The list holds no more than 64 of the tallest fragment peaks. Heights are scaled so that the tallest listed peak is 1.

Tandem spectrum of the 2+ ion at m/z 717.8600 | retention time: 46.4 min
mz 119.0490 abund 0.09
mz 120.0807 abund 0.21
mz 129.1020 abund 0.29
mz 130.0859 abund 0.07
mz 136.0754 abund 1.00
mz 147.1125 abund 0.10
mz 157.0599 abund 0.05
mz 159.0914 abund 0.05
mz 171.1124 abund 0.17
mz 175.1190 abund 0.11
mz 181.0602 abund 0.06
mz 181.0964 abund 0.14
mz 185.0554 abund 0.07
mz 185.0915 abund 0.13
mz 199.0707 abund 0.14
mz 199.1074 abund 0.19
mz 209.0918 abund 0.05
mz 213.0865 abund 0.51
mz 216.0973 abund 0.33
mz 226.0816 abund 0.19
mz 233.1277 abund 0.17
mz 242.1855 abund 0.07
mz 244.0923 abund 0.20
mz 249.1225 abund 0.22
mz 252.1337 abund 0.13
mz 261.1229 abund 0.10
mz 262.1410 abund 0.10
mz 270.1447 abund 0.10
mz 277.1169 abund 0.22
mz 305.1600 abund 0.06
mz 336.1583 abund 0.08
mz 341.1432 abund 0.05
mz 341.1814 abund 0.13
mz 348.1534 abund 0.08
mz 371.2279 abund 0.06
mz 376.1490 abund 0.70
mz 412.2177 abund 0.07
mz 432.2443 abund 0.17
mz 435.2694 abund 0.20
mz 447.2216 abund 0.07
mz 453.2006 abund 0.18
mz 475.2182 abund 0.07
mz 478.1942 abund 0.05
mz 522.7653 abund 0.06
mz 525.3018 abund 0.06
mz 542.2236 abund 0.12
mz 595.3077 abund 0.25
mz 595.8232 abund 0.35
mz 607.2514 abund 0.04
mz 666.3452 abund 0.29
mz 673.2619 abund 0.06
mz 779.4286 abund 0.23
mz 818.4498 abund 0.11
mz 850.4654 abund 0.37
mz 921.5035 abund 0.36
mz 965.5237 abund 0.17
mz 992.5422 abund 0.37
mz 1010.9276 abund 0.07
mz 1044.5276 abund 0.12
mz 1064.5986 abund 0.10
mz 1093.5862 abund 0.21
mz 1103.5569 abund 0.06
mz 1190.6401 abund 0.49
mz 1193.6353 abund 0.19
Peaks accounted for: 147.1125 = y1; 262.1410 = y2; 432.2443 = y4; 595.3077 = y5; 666.3452 = y6; 779.4286 = y7; 850.4654 = y8; 921.5035 = y9; 992.5422 = y10; 1093.5862 = y11; 1190.6401 = y12; 595.8232 = y12^2; 244.0923 = b2; 341.1432 = b3; 129.1020 = y1-H2O; 130.0859 = y1-NH3; 226.0816 = b2-H2O; 216.0973 = a2; 171.1124 = int. GL; 181.0964 = int. PT-H2O; 199.1074 = int. PT; 252.1337 = int. PTA-H2O; 270.1447 = int. PTA; 341.1814 = int. PTAA; 412.2177 = int. PTAAA; 525.3018 = int. PTAAAI; 136.0754 = immonium Y
Proposed sequence: NEPTAAAIAYGLDK at M+1
Assignment confidence: strong, 90%
Modified residues: none | Molecular formula: C63H100N16O22 | Calculated monoisotopic mass: 1432.7198 Da | Intensity explained: 57% | Bonds covered: 11 of 13 | Neutral mass: 1433.705 Da (M+1 peak)

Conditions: Species: Homo sapiens. Ion dissociation was performed by HCD.